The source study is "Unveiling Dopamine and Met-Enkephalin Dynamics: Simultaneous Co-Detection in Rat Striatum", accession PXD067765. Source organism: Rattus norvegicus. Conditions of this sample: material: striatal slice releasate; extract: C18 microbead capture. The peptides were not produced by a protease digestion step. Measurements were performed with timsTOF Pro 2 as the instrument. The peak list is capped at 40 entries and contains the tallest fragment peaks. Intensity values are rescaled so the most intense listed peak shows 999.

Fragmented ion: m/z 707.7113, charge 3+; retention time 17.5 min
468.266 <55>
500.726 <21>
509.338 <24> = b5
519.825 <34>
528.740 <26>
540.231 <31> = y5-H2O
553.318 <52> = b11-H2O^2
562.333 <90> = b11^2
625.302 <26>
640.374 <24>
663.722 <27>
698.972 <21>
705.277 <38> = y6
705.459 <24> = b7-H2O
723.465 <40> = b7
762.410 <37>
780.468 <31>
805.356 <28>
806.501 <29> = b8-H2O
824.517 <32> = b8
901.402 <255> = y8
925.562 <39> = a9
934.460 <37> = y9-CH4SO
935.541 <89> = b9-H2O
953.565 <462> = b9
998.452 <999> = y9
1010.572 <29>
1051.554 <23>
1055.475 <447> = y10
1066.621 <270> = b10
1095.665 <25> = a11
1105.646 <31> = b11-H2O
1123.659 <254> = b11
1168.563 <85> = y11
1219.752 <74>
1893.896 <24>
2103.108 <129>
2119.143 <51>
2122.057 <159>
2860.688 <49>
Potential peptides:
1. APVKITLTEIGPPVM[Oxidation]TATHE | 0.90
Formula: C94H157N23O30S
Calculated mass: 2120.1187 Da
Mass error: -3.1 ppm
Source protein: Reticulon-1 (Rtn1, Q64548)
Protein positions: 277-296
Organism: Rattus norvegicus
Neutral mass: 2120.112 Da
Residues the ladder does not order: A1-I5, T6-L7, P13-V14, M15-E20